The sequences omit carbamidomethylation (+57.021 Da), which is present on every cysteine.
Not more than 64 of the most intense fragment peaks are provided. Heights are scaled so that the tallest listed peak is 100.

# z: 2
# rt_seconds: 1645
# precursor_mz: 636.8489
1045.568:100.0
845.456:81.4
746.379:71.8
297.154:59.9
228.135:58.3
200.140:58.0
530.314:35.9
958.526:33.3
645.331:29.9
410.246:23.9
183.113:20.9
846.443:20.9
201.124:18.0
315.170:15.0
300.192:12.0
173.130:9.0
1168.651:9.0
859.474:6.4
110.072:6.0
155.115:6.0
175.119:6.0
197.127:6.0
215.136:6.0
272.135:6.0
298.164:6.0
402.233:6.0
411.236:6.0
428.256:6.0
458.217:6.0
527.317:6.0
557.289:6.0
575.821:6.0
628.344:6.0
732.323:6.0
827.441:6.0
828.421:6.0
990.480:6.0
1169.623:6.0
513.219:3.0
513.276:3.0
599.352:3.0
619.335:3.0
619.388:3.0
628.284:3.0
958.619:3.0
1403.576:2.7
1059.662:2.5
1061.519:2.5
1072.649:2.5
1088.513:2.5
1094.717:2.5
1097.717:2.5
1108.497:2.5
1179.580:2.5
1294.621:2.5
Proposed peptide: NLSIVTDQLNR
P(correct): 0.99
Mods: none; Molecular formula: C53H93N17O19; Monoisotopic mass: 1271.6834 Da; Precursor mass error: -0.1 ppm; Intensity explained: 81%; Bond coverage: 7 of 10; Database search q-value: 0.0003; From protein: phosphoribosylformylglycinamidine synthase (LOC101509746, A0A1S2YF72); Residues: 1038-1048; Species: Cicer arietinum; Precursor neutral mass: 1271.683 Da; Residues the ladder does not order: N1-L2, Q8-N10
Explained peaks:
- 175.119: y_1+
- 530.314: y_4+
- 645.331: y_5+
- 746.379: y_6+
- 845.456: y_7+
- 958.526: y_8+
- 1045.568: y_9+
- 228.135: b_2+
- 315.170: b_3+
- 428.256: b_4+
- 527.317: b_5+
- 272.135: y_2-NH3+
- 513.276: y_4-NH3+
- 827.441: y_7-H2O+
- 828.421: y_7-NH3+
- 297.154: b_3-H2O+
- 410.246: b_4-H2O+
- 200.140: a_2+
- 628.344: precursor-NH3++
- 173.130: int(LS-CO)
- 183.113: int(LS-H2O)
- 201.124: int(LS)
- 300.192: int(SIV)

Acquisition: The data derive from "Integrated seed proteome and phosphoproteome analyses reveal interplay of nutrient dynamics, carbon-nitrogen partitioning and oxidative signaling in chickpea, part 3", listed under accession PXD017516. The sample was prepared from Cicer arietinum. Protease for the digest: trypsin. Measured on TripleTOF 6600.